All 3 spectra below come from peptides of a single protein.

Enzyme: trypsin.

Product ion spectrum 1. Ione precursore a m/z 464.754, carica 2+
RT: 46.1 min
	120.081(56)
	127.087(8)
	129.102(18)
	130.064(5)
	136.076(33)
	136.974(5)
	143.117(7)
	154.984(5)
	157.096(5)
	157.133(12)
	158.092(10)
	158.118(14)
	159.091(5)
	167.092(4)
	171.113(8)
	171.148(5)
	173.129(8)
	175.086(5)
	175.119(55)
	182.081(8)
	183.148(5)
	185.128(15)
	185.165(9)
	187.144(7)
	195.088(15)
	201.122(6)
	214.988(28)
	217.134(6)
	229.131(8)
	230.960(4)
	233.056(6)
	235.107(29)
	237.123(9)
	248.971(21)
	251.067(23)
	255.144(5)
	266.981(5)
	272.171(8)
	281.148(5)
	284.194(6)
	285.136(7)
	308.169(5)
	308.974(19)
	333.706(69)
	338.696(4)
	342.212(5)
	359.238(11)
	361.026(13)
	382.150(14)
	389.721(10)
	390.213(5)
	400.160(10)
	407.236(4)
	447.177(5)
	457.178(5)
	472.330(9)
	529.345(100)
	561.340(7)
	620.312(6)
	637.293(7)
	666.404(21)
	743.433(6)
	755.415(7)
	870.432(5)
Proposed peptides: {"DFHGILAR": 0.99}
Marked peaks:
| m/z | ion |
|---|---|
| 120.081 | imm F |
| 143.117 | int(GI-CO) |
| 157.133 | int(LA-CO) |
| 158.092 | y1-NH3 |
| 167.092 | int(HG-CO) |
| 171.113 | int(GI) |
| 175.119 | y1 |
| 185.128 | int(LA) |
| 195.088 | int(HG) |
| 229.131 | y2-NH3 |
| 235.107 | a2 |
| 284.194 | int(GIL) |
| 285.136 | int(FH) |
| 308.169 | int(HGI) |
| 333.706 | y6^2 |
| 342.212 | y3-NH3 |
| 359.238 | y3 |
| 382.150 | b3-H2O |
| 400.160 | b3 |
| 407.236 | y7^2 |
| 457.178 | b4 |
| 529.345 | y5 |
| 666.404 | y6 |

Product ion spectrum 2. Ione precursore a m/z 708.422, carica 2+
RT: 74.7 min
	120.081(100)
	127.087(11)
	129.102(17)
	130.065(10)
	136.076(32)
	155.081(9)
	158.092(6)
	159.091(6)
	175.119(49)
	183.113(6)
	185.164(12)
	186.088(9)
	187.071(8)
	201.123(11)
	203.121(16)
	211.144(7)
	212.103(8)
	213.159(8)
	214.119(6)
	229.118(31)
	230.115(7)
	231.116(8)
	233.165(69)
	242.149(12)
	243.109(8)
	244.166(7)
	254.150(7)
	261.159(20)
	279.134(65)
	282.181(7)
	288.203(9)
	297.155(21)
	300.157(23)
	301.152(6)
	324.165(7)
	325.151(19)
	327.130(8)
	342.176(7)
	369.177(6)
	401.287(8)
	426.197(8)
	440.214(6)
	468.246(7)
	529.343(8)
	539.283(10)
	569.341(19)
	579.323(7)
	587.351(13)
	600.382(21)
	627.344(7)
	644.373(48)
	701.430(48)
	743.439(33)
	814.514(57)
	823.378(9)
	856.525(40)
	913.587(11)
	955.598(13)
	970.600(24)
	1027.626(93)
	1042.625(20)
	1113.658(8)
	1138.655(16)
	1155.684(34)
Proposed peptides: {"FLQGGVLTAQLLR": 0.99}
Marked peaks:
| m/z | ion |
|---|---|
| 120.081 | imm F |
| 158.092 | y1-NH3 |
| 175.119 | y1 |
| 185.164 | int(VL-CO) |
| 186.088 | int(QG) |
| 213.159 | int(VL) |
| 214.119 | int(GGV) |
| 233.165 | a2 |
| 242.149 | int(LQ) |
| 243.109 | int(QGG) |
| 261.159 | b2 |
| 288.203 | y2 |
| 301.152 | int(TAQ) |
| 342.176 | int(QGGV) |
| 401.287 | y3 |
| 529.343 | y4 |
| 569.341 | y11-H2O^2 |
| 600.382 | y5 |
| 701.430 | y6 |
| 814.514 | y7 |
| 913.587 | y8 |
| 970.600 | y9 |
| 1027.626 | y10 |
| 1138.655 | y11-NH3 |
| 1155.684 | y11 |

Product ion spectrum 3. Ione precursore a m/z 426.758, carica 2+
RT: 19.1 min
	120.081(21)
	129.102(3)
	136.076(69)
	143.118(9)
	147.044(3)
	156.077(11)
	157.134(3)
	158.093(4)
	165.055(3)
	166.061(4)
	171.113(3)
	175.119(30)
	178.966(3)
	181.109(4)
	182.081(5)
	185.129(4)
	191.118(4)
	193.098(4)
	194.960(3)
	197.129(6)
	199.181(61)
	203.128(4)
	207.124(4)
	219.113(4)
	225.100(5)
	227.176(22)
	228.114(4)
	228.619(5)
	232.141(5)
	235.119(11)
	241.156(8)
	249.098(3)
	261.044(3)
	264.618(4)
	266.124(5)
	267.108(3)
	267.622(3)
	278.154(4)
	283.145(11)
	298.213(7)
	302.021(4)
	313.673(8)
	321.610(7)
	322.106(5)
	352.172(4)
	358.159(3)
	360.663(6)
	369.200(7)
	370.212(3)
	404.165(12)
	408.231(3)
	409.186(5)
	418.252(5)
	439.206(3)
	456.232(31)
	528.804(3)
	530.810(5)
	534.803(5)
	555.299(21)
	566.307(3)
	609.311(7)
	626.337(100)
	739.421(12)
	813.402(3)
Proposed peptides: {"IIAVSHGR": 0.99}
Marked peaks:
| m/z | ion |
|---|---|
| 143.118 | int(AV-CO) |
| 157.134 | int(IA-CO) |
| 158.093 | y1-NH3 |
| 171.113 | int(AV) |
| 175.119 | y1 |
| 185.129 | int(IA) |
| 199.181 | a2 |
| 225.100 | int(SH) |
| 227.176 | b2 |
| 228.619 | y4^2 |
| 232.141 | y2 |
| 278.154 | y5^2 |
| 298.213 | b3 |
| 313.673 | y6^2 |
| 352.172 | y3-NH3 |
| 369.200 | y3 |
| 370.212 | y7^2 |
| 439.206 | y4-NH3 |
| 456.232 | y4 |
| 555.299 | y5 |
| 609.311 | y6-NH3 |
| 626.337 | y6 |
| 739.421 | y7 |

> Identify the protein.
Uncharacterized protein (PTSG_05554, F2UBJ3, Salpingoeca rosetta).

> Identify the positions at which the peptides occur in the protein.
FLQGGVLTAQLLR (455-467), DFHGILAR (480-487), IIAVSHGR (502-509).

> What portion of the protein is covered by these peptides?
covered=29; length=1255 residues; coverage=2%